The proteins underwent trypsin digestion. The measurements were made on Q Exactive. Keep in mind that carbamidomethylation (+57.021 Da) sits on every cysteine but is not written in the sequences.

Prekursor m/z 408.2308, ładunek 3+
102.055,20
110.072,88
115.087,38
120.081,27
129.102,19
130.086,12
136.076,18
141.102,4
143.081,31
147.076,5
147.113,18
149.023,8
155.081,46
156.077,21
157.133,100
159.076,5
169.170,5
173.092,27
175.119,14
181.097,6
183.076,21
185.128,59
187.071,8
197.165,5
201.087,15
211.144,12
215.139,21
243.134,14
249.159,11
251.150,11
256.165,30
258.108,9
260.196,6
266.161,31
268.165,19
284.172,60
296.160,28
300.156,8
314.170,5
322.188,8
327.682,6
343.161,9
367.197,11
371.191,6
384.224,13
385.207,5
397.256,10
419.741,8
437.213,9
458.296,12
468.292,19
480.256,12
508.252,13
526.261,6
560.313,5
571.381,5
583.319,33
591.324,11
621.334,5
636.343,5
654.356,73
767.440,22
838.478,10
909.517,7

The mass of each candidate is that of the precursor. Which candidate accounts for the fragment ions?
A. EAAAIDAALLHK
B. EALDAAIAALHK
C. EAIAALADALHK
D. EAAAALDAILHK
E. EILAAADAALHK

Answer: C
Series b and y, matched ions: 7 for A, 7 for B, 15 for C, 5 for D and 7 for E.

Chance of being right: 99%
Annotation: y1 147.113, y2 284.172, y3 397.256, y4 468.292, y5 583.319, y6 654.356, y6(2+) 327.682, y7 767.440, y7(2+) 384.224, y8 838.478, y8(2+) 419.741, y9 909.517, b2 201.087, b3 314.170, b4 385.207, y1-H2O 129.102, y1-NH3 130.086, y2-H2O 266.161, y6-H2O 636.343, b2-H2O 183.076, b3-H2O 296.160, b4-H2O 367.197, a1 102.055, a2 173.092, int. AA-CO 115.087, int. AA 143.081, int. AI-CO 157.133, int. AD-CO 159.076, int. AI 185.128, int. AD 187.071, int. LH 251.150, int. AIA 256.165, int. ADA 258.108, int. LAD 300.156, int. ALH 322.188, int. ALAD 371.191, int. DALH 437.213, imm H 110.072